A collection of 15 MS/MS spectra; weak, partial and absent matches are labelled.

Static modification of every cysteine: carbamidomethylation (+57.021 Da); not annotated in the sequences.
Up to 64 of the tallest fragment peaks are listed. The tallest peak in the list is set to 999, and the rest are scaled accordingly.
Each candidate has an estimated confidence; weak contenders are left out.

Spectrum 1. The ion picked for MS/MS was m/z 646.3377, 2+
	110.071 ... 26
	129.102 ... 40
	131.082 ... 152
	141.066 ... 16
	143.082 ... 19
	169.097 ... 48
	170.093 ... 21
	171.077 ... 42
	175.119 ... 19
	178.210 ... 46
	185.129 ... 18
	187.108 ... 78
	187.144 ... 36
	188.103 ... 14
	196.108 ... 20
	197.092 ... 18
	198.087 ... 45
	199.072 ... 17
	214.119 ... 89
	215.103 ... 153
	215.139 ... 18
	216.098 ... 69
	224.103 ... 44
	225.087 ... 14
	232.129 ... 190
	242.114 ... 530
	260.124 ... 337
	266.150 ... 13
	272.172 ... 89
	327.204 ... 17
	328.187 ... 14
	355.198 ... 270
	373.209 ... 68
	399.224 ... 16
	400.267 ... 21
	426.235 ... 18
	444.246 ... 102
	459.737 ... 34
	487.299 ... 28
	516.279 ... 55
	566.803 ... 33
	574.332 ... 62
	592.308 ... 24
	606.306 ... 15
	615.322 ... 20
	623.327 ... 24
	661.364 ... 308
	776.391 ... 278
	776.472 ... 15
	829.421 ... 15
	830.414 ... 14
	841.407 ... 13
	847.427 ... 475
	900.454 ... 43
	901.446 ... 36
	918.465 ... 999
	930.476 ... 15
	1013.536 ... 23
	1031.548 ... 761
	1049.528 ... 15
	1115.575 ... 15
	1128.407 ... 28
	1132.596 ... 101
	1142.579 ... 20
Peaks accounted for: no assignments
Putative IDs: unknown
Observed mass: 1290.661 Da

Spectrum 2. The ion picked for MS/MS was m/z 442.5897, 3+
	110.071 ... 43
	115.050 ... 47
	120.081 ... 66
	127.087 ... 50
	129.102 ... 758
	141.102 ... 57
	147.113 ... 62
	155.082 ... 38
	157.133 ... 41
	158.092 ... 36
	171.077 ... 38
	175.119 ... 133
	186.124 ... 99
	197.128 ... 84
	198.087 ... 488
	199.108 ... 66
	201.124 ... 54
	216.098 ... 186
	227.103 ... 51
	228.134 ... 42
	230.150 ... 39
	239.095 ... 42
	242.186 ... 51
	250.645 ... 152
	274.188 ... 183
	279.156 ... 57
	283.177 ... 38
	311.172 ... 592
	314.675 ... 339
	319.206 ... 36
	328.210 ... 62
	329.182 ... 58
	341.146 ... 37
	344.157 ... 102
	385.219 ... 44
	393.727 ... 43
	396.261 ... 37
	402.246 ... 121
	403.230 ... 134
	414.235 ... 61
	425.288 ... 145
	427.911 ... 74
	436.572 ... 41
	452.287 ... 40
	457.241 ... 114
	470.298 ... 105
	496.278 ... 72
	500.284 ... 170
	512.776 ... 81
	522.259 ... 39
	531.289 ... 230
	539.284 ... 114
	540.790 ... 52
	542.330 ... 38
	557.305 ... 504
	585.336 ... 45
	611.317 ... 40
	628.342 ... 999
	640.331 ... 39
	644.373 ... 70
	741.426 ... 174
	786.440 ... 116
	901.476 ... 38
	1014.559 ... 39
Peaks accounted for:
628.342 y5
314.675 y5++
531.289 y4
741.426 y6
175.119 y1
402.246 y3
470.298 DLKL internal
328.210 y8+++
385.219 y3-NH3
228.134 b2
611.317 y5-NH3
341.146 PEN internal
158.092 y1-NH3
Putative IDs:
  [Acetyl]-GKDLKLPENIR isolated at M+1	0.90
Share of listed intensity explained: 29%
Observed mass: 1324.747 Da (M+1 peak)

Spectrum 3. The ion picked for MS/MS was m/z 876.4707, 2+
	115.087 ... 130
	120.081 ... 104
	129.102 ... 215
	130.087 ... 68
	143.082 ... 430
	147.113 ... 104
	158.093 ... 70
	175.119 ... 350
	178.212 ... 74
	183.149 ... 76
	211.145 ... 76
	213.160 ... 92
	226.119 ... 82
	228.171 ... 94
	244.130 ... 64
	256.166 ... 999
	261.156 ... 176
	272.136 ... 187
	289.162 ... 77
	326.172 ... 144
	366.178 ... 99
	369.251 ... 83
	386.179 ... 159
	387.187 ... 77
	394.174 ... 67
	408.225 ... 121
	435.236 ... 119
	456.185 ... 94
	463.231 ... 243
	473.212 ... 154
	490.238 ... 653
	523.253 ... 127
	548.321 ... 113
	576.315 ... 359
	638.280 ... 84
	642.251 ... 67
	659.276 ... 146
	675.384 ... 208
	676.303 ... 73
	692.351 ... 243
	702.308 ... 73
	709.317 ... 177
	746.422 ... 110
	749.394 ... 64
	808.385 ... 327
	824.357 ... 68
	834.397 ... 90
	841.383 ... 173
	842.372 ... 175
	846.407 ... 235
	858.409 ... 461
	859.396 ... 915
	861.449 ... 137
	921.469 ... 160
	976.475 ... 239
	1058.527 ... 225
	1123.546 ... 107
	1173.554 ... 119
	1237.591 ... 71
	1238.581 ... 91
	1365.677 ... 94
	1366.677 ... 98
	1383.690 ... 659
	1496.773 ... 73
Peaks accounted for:
1383.690 y12
576.315 PLDHI internal
808.385 y7
463.231 PLDH internal
692.351 y12++
1058.527 y9
129.102 y1-H2O
675.384 PLDHIV internal
709.317 y6
261.156 y2
921.469 y8
326.172 PLD internal
523.253 y4
408.225 y3
1173.554 y10
147.113 y1
120.081 F immonium
366.178 LDH internal
1366.677 y12-NH3
1365.677 y12-H2O
638.280 y5
1496.773 y13
130.087 y1-NH3
244.130 y2-NH3
Putative IDs:
  [Acetyl]-VILPLDHIVADDFNK isolated at M+1	0.99
Share of listed intensity explained: 36%
Observed mass: 1750.927 Da (M+1 peak)

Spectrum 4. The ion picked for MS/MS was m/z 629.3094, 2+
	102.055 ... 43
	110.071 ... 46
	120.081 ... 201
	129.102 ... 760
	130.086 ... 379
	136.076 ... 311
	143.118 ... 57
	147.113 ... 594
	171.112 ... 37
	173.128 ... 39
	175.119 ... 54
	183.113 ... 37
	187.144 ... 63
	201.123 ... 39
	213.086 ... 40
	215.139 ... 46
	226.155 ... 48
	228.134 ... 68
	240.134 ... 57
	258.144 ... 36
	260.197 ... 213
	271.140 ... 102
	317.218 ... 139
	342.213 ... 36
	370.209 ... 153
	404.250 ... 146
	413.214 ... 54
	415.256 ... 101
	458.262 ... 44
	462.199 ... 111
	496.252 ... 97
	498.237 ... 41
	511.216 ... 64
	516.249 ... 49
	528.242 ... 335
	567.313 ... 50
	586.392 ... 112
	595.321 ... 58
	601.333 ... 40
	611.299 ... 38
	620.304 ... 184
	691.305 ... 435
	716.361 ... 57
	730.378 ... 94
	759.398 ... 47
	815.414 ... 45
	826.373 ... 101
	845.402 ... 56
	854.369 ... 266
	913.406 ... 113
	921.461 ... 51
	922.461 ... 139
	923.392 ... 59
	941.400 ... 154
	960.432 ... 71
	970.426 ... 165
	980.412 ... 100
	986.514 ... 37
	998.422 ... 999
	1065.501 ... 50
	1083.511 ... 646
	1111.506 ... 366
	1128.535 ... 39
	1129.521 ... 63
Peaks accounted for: no assignments
Putative IDs: unknown
Observed mass: 1256.604 Da

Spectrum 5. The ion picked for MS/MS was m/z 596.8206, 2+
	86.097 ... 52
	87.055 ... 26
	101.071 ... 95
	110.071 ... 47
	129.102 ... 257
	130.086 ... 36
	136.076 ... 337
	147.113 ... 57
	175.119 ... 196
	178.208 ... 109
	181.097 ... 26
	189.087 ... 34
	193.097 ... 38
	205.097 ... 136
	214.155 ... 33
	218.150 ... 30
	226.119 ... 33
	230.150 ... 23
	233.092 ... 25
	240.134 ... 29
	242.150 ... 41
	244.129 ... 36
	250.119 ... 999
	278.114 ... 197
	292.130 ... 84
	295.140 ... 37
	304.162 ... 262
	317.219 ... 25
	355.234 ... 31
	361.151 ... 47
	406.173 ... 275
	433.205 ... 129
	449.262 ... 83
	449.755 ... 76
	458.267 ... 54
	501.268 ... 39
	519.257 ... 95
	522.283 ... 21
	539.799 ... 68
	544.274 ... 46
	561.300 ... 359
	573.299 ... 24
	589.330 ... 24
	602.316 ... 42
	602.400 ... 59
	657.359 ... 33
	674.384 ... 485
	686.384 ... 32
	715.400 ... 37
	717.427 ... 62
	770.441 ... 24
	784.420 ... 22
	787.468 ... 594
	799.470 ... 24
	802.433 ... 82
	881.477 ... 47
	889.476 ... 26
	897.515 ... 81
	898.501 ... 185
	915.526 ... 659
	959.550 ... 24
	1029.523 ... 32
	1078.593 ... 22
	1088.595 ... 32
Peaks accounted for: no assignments
Putative IDs: no peptide assigned
Observed mass: 1191.627 Da

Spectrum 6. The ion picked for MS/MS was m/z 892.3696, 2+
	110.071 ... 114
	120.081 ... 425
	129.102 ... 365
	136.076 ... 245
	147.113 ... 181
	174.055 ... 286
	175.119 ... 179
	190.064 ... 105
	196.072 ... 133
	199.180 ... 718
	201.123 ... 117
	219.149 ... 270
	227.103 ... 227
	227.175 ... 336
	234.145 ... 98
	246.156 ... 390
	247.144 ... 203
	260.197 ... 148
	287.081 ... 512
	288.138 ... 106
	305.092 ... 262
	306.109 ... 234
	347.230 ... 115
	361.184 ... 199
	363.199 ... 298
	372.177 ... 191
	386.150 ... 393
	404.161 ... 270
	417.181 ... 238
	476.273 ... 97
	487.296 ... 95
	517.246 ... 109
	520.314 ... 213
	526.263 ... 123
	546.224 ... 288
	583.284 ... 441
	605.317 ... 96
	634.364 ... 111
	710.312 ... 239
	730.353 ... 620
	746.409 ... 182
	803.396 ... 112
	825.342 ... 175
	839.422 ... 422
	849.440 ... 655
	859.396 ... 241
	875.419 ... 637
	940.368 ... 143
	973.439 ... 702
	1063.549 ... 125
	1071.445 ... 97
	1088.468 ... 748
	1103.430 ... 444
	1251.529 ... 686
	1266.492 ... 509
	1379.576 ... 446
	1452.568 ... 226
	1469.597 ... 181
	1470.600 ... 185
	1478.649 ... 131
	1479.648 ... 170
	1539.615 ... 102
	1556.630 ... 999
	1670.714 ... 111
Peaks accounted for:
1088.468 y9
973.439 y8
583.284 y5
120.081 F immonium
129.102 y1-H2O
136.076 Y immonium
147.113 y1
526.263 y4
1071.445 y9-NH3
Putative IDs:
  [Acetyl]-DIN[Deamidated]YFN[Deamidated]DFQGVIS[Phospho]K	0.60
  [Acetyl]-DIN[Deamidated]YFNDFQ[Deamidated]GVIS[Phospho]K	0.25
Observed mass: 1782.725 Da

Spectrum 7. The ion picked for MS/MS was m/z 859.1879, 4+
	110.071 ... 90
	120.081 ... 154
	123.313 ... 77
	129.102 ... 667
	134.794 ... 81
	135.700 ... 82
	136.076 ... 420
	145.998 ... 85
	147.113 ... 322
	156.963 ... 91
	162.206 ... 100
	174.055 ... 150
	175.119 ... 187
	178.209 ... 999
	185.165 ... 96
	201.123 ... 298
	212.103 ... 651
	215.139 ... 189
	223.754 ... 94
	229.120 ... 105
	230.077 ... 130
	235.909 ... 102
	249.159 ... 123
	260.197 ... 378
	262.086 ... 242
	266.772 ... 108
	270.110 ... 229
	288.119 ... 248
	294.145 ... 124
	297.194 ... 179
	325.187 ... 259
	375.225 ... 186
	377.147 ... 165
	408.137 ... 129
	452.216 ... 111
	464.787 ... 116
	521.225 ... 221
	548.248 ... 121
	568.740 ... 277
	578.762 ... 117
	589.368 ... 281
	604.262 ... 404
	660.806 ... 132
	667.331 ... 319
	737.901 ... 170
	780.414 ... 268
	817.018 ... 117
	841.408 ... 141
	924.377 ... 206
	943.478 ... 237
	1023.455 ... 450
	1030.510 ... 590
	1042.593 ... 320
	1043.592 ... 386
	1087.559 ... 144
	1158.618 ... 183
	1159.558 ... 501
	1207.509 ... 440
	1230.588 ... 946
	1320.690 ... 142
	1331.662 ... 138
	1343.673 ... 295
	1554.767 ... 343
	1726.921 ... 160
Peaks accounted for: no assignments
Putative IDs: not identified
Observed mass: 3432.722 Da

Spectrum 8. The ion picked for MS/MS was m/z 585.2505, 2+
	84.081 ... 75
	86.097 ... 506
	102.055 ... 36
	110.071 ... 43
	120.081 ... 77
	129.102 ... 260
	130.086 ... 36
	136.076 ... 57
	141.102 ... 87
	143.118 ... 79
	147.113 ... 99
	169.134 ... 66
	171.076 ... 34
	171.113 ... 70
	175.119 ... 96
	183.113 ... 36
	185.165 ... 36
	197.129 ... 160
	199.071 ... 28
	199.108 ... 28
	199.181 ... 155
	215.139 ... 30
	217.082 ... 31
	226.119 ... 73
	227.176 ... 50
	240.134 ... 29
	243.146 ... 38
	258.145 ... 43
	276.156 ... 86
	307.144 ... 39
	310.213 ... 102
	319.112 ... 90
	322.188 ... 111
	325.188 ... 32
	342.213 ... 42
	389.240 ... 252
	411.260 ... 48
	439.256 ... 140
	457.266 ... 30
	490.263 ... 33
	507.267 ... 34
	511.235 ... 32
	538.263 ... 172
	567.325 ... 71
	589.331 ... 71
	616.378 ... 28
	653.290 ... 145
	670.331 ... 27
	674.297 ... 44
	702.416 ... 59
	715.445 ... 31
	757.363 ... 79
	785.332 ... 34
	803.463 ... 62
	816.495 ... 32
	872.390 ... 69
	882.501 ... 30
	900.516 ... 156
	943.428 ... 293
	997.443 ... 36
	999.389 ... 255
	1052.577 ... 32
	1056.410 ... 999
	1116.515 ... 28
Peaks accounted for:
86.097 L/I immonium
129.102 y1-H2O
999.389 y7
389.240 y3
147.113 y1
276.156 y2
143.118 a1
84.081 K-NH3 immonium
171.113 b1
136.076 Y immonium
258.145 y2-H2O
102.055 E immonium
130.086 y1-NH3
240.134 b2-H3PO4
Putative IDs:
  [Acetyl]-KS[Phospho]Y[Phospho]SLLEK	0.90
  [Acetyl]-KSY[Phospho]S[Phospho]LLEK	0.05
Share of listed intensity explained: 30%
Observed mass: 1168.486 Da

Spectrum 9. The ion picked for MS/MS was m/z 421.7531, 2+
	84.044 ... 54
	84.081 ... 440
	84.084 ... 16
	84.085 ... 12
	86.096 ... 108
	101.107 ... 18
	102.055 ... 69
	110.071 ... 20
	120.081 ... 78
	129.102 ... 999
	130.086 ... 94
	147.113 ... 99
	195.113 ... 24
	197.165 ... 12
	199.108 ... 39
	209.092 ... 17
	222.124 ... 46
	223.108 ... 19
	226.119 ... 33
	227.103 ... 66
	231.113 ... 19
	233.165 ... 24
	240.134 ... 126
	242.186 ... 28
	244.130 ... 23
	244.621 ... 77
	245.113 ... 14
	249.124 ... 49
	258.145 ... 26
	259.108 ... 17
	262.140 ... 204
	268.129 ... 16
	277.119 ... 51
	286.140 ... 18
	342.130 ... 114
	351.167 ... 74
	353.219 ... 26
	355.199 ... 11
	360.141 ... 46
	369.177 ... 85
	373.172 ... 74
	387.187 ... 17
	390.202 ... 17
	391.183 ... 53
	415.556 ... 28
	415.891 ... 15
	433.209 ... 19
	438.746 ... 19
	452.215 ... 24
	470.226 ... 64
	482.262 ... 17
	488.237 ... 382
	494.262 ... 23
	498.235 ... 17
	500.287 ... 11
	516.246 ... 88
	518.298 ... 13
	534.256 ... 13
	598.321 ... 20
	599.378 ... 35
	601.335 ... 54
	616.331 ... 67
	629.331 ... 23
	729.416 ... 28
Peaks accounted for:
129.102 y1-H2O
84.081 K-NH3 immonium
488.237 y4
262.140 y2
342.130 PEN[Deamidated] internal
86.096 L/I immonium
147.113 y1
130.086 y1-NH3
244.621 y4++
373.172 y3-H2O
102.055 E immonium
470.226 y4-H2O
84.044 E-H2O immonium
391.183 y3
242.186 b2
729.416 y6
244.130 y2-H2O
101.107 K immonium
245.113 y2-NH3
Putative IDs:
  IKLPEN[Deamidated]K	0.99
Share of listed intensity explained: 66%
Observed mass: 841.492 Da

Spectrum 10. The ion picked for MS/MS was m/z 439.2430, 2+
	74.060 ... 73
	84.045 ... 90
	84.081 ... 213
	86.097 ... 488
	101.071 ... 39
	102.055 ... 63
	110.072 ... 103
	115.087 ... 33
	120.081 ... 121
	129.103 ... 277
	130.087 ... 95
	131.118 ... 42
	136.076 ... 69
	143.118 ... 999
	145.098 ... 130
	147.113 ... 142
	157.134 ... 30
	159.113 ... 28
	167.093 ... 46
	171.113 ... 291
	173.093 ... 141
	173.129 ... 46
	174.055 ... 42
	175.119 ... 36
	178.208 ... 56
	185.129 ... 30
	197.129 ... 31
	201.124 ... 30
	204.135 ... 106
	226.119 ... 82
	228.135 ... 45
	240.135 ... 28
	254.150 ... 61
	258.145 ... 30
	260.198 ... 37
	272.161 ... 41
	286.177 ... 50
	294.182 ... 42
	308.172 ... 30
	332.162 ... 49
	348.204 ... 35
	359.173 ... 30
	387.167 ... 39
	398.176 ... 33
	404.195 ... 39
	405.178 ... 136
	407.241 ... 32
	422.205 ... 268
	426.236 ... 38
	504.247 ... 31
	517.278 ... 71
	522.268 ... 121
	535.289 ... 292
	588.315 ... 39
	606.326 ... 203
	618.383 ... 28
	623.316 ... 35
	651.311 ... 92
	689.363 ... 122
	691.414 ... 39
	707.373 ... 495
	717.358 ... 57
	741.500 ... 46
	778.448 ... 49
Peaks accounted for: no assignments
Putative IDs: no confident match
Observed mass: 876.471 Da

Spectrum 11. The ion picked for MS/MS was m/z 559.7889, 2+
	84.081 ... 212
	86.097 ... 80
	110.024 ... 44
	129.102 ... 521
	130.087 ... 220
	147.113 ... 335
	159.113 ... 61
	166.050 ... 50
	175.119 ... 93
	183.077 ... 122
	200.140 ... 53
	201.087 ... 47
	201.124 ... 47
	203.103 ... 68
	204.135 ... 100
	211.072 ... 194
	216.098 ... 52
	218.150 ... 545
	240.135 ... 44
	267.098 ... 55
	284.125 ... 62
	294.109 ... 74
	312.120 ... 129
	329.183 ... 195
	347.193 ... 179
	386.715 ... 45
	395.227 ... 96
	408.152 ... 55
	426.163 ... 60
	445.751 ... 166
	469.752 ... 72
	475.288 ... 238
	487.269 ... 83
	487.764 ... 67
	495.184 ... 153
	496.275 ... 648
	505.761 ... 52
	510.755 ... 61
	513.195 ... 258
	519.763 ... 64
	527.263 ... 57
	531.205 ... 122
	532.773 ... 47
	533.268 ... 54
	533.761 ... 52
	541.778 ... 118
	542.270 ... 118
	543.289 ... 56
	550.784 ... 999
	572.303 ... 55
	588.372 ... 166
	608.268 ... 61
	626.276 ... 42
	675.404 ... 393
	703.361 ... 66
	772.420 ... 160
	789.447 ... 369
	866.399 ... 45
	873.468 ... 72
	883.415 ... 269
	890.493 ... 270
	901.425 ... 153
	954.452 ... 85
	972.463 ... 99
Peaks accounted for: no assignments
Putative IDs: unassigned
Observed mass: 1117.563 Da

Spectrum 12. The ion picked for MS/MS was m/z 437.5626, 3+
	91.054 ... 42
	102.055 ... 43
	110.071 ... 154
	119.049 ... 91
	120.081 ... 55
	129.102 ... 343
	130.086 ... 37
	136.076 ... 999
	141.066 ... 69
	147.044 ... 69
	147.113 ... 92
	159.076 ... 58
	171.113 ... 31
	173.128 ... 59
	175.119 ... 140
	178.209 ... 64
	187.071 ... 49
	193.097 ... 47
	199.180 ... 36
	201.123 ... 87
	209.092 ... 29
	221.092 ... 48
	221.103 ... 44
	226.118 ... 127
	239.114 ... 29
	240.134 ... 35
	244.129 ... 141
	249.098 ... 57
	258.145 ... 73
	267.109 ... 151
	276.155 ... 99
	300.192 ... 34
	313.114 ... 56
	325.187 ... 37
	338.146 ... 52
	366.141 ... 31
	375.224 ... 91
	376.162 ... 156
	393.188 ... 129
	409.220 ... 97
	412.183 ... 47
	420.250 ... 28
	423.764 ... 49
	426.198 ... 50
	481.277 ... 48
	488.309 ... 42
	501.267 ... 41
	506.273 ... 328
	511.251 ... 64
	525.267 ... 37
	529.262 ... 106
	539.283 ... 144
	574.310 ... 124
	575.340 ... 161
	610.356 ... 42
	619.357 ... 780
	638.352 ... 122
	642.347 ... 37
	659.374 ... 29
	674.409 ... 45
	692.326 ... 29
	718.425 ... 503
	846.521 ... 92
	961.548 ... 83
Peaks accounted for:
619.357 y5
129.102 y1-H2O
506.273 y4
276.155 y2
147.113 y1
375.224 y3
258.145 y2-H2O
141.066 b2-H2O
159.076 b2
120.081 F immonium
102.055 E immonium
130.086 y1-NH3
692.326 b7
Putative IDs:
  SAAFSLN[Deamidated]LMVEK	0.90
  SAAFSLNLMVEK isolated at M+1	0.10
Share of listed intensity explained: 29%
Observed mass: 1309.666 Da

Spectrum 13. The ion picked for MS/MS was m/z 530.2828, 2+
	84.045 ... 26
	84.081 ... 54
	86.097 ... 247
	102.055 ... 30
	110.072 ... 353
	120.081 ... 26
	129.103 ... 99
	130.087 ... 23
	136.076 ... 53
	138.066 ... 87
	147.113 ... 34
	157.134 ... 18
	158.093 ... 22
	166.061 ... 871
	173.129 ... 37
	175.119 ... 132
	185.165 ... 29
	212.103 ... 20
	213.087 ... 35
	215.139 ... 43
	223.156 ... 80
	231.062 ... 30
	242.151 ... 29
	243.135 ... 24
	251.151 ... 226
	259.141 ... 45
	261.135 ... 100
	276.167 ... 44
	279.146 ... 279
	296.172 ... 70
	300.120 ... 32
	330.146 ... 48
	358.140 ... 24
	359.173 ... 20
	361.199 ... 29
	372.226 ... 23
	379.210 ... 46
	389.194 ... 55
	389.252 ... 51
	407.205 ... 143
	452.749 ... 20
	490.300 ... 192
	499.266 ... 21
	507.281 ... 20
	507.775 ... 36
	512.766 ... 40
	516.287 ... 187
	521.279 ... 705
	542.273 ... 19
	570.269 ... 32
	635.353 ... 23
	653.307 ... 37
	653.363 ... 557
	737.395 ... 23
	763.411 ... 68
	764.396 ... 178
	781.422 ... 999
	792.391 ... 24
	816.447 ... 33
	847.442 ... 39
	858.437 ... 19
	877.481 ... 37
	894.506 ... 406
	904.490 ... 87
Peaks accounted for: no assignments
Putative IDs: no peptide assigned
Observed mass: 1058.551 Da

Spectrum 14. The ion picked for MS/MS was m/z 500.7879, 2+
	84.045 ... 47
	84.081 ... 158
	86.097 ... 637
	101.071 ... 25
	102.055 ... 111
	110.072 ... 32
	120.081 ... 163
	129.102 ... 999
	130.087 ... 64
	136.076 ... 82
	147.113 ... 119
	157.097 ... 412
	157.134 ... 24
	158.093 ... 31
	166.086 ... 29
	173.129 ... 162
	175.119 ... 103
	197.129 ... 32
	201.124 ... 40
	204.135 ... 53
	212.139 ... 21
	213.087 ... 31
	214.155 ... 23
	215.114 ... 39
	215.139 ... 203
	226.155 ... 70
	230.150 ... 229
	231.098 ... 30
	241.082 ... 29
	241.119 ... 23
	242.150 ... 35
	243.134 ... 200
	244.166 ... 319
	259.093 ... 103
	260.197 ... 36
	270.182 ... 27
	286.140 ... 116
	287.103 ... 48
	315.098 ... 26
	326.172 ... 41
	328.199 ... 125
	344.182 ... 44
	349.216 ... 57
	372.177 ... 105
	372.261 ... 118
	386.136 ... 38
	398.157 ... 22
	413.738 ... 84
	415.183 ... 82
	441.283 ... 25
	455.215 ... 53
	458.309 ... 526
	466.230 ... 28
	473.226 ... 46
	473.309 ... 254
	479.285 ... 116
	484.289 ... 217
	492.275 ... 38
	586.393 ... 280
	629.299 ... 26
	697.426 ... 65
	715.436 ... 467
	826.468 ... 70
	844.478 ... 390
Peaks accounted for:
129.102 y1-H2O
86.097 L/I immonium
715.436 y6
844.478 y7
244.166 y2
586.393 y5
473.309 y4
84.081 K-NH3 immonium
147.113 y1
372.261 y3
102.055 E immonium
372.177 EEI internal
413.738 y7-H2O++
226.155 y2-H2O
826.468 y7-H2O
697.426 y6-H2O
130.087 y1-NH3
349.216 y6-H2O++
84.045 E-H2O immonium
473.226 EEIT internal
344.182 EIT internal
326.172 EIT-H2O internal
Putative IDs:
  [Acetyl]-LEEITKPK isolated at M+1	0.90
Share of listed intensity explained: 55%
Observed mass: 999.561 Da (M+1 peak)

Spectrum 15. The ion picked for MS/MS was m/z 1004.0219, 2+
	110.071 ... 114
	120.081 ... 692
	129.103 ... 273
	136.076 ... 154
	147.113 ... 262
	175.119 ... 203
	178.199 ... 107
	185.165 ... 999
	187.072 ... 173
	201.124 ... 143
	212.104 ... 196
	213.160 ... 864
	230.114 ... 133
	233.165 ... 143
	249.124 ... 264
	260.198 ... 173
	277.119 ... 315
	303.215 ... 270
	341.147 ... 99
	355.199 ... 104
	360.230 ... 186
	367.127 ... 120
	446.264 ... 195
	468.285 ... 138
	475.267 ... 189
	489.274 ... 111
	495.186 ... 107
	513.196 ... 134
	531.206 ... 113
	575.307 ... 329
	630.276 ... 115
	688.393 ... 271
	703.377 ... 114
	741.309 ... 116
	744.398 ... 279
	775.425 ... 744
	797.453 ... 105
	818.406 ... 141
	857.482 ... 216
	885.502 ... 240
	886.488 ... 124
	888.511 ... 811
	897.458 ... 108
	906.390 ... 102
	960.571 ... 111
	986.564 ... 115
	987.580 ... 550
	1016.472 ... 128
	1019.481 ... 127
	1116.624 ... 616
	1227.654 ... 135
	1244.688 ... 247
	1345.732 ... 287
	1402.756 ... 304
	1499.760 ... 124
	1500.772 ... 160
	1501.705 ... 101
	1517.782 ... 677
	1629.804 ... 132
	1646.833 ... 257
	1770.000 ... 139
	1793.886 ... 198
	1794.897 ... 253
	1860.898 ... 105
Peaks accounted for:
185.165 a2
213.160 b2
888.511 y8
775.425 y7
120.081 F immonium
1517.782 y14
1116.624 y10
987.580 y9
575.307 y5
277.119 FE internal
1402.756 y13
1345.732 y12
129.103 y1-H2O
688.393 y6
249.124 FE-CO internal
147.113 y1
1646.833 y15
1794.897 y16 isotope
1244.688 y11
1793.886 y16
212.104 TQ-H2O internal
446.264 y4
360.230 b3
260.198 y2
187.072 DA internal
1500.772 y14-H2O isotope
201.124 LS internal
1227.654 y11-NH3
230.114 TQ internal
1629.804 y15-NH3
1019.481 b9
1499.760 y14-H2O
489.274 b4
897.458 y16++
Putative IDs:
  VIFEN[Deamidated]GTQEVLSIEDAIK isolated at M+1	0.99
Share of listed intensity explained: 73%
Observed mass: 2006.029 Da (M+1 peak)

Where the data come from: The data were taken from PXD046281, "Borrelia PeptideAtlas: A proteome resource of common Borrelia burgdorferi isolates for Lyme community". Taxon: Borreliella burgdorferi. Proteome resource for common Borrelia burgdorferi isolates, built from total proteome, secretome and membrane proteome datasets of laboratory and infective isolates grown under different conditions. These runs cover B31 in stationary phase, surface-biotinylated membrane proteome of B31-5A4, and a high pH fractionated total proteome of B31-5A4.